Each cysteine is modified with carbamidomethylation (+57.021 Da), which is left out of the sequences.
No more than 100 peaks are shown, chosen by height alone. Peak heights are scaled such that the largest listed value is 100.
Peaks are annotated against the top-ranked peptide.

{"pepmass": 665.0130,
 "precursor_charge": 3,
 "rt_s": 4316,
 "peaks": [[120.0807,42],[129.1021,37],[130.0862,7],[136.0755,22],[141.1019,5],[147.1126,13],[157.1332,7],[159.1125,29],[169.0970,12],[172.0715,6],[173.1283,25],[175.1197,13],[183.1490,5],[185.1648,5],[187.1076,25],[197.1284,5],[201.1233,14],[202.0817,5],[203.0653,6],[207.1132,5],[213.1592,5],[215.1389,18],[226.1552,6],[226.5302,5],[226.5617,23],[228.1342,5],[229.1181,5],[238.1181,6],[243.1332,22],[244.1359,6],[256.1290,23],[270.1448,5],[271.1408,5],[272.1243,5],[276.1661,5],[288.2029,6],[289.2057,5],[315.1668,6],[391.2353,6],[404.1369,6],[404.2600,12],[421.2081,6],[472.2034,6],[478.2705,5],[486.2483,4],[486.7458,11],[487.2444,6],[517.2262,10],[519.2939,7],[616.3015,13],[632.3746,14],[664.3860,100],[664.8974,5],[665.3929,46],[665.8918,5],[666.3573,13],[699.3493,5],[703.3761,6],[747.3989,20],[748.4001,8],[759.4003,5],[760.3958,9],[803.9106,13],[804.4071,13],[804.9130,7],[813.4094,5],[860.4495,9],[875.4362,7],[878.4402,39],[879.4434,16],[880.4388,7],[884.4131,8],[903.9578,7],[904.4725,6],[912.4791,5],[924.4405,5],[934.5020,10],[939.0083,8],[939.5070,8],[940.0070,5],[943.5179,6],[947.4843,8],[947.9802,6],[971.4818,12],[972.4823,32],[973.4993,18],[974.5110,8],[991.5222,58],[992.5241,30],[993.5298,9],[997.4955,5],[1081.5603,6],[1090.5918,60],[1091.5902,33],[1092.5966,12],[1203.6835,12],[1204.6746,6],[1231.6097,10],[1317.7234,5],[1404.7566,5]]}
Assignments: y1 +R at 175.1197, y2 +T at 276.1661, y3 +K at 404.2600, y4 +D at 519.2939, y5 +I at 632.3746, y6 +D at 747.3989, y7 +M at 878.4402, y8 +L at 991.5222, y9 +V at 1090.5918, y10 +I at 1203.6835, y11 +N at 1317.7234, y12 +S at 1404.7566, y13 2+ +D at 760.3958, y14 2+ +S at 803.9106, y15 2+ +L at 860.4495, y16 2+ +S at 903.9578, y17 2+ +S at 947.4843, b2 +VS at 187.1076, y8-H2O at 973.4993, b2-H2O at 169.0970, b3-H2O at 256.1290, a2 at 159.1125, internal SL-CO at 173.1283, internal IV-CO at 185.1648, internal SL at 201.1233, internal SN at 202.0817, internal SD at 203.0653, internal IV at 213.1592, internal NI at 228.1342, internal DI at 229.1181, internal SNI at 315.1668, y6 isotope at 748.4001, y14 2+ isotope at 804.4071, y14 2+ 2nd isotope at 804.9130, y7 isotope at 879.4434, y7 2nd isotope at 880.4388, y17 2+ isotope at 947.9802, y8-H2O isotope at 974.5110, y8 isotope at 992.5241, y8 2nd isotope at 993.5298, y9 isotope at 1091.5902, y9 2nd isotope at 1092.5966
Candidate: VSSLSDSNIVLMDIDKTR, 99%
Chemical formula: C83H145N23O31S
Monoisotopic mass: 1992.0198 Da
Precursor mass error: -1.3 ppm
Intensity explained: 48%
Bonds covered: 17 of 17
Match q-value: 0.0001
Order not fixed by the main ion series: none

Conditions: Sample source (organism): Fervidobacterium pennivorans DSM 9078. The sample: strain: DSM 9078; genome: CP003260. For digestion, trypsin was used. MS/MS acquired on Orbitrap Exploris 480.